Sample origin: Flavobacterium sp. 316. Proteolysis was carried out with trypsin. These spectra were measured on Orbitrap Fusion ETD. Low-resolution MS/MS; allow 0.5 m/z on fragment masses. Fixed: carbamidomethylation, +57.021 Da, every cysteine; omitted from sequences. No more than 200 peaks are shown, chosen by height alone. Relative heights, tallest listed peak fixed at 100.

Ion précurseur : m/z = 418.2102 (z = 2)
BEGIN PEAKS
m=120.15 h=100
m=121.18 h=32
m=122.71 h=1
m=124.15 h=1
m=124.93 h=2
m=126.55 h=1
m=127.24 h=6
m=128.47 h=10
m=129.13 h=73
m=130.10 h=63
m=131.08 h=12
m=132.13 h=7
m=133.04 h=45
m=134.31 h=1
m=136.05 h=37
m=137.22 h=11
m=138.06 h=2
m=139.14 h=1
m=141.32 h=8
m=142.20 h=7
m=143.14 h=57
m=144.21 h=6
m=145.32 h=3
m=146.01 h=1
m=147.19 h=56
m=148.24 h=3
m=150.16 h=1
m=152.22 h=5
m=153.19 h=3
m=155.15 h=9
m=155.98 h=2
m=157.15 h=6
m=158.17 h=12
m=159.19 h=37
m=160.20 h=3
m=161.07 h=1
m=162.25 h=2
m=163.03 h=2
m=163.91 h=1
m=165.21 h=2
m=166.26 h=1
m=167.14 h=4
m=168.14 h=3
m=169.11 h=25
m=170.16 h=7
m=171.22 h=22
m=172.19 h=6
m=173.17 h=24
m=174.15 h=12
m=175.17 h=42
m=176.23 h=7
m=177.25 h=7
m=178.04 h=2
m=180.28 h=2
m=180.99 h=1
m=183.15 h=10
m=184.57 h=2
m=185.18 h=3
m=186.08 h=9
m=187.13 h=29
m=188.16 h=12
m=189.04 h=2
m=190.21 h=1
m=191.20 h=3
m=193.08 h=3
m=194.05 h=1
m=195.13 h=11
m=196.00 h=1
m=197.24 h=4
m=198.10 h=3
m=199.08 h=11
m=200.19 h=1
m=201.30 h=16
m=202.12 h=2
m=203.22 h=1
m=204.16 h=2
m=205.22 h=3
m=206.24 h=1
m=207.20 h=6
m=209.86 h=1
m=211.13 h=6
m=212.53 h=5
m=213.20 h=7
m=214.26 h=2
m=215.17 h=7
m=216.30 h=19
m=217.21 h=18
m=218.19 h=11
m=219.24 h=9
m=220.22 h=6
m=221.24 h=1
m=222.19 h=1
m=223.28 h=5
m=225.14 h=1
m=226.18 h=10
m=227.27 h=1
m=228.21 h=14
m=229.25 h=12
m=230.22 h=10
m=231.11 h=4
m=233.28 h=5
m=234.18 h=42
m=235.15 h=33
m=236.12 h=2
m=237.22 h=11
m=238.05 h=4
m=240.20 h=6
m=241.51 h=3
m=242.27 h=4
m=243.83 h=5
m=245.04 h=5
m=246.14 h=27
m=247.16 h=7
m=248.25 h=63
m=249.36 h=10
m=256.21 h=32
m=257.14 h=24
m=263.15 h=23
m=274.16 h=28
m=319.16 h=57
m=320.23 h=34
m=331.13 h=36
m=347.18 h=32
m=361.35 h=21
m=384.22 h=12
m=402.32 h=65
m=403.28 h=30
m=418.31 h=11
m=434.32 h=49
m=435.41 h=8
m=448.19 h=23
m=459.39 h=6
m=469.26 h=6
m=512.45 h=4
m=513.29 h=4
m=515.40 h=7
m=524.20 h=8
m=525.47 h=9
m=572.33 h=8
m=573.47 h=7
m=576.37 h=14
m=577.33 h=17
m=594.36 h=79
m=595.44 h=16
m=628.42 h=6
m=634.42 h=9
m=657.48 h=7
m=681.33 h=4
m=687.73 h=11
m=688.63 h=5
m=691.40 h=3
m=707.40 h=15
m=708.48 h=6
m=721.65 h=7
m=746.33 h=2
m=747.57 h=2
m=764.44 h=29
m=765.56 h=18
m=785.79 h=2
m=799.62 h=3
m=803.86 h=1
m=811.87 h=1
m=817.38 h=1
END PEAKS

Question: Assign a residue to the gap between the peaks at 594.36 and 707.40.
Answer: They sit 113.04 apart, and that matches leucine or isoleucine (L/I) (residue mass 113.08).

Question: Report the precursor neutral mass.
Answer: From (m/z − 1.00728) × 2 we get 834.406 Da.

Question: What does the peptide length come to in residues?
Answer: Residues: 7.

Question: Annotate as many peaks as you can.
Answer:
147.19 → y1
248.25 → y2
434.32 → y3
594.36 → y4
707.40 → y5
764.44 → y6
129.13 → b2
242.27 → b3
402.32 → b4
576.37 → y4-H2O
577.33 → y4-NH3
384.22 → b4-H2O
159.19 → Imm-W
435.41 → y3+i
595.44 → y4+i
708.48 → y5+i
765.56 → y6+i

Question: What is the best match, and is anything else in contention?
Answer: AGLCWTK (prob. 0.99)

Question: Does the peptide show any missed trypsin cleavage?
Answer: No missed sites.

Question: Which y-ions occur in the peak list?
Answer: y1, y2, y3, y4, y5 and y6.